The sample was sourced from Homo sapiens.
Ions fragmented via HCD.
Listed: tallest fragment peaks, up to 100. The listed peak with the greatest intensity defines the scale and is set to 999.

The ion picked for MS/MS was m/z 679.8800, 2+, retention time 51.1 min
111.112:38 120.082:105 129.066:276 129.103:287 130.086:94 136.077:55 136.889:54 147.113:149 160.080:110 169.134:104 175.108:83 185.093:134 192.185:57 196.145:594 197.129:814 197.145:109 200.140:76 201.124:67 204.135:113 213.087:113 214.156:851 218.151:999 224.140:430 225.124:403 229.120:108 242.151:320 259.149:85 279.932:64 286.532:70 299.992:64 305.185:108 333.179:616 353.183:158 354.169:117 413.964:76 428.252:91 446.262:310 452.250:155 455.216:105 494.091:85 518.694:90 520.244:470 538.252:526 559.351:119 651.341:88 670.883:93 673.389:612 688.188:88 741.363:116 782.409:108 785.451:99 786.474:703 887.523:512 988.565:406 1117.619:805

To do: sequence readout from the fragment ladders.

Charge 2+ and m/z 679.8800 put the neutral mass of the precursor at 1357.745 Da.

y series (read from the C-terminus; start 19.018, water plus a proton):
y1 147.113: +128.095 = K
y2 218.151: +71.038 = A
y3 333.179: +115.028 = D
y4 446.262: +113.083 = L/I
y5 559.351: +113.089 = L/I
y6 673.389: +114.038 = N
y7 786.474: +113.085 = L/I
y8 887.523: +101.049 = T
y9 988.565: +101.042 = T
y10 1117.619: +129.054 = E
What is left from the last y ion to MH+: 241.13 = tentatively L/I + Q, order unknown

That gives <gap 241.13>ETTLNLLDAK; these steps do not settle the rest. Leu and Ile weigh the same, so both are written L.

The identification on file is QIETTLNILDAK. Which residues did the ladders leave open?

QI accounts for the 241.13 gap (calc. 241.143).
The peptide's calculated mass is 1357.745 Da.

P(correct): 99%
Interpreted peaks: 218.151: y2 | 214.156: a2 | 1117.619: y10 | 786.474: y7 | 333.179: y3 | 673.389: y6 | 887.523: y8 | 224.140: b2-18 | 988.565: y9 | 225.124: b2-17 | 242.151: b2 | 446.262: y4 | 129.103: y1-18 | 353.183: b3-18 | 147.113: y1 | 559.351: y5 | 354.169: b3-17 | 229.120: internal LD | 782.409: b7-18 | 455.216: b4-17 | 130.086: y1-17 | 670.883: prec-18^2 | 428.252: y4-18 | 200.140: y2-18 | 201.124: y2-17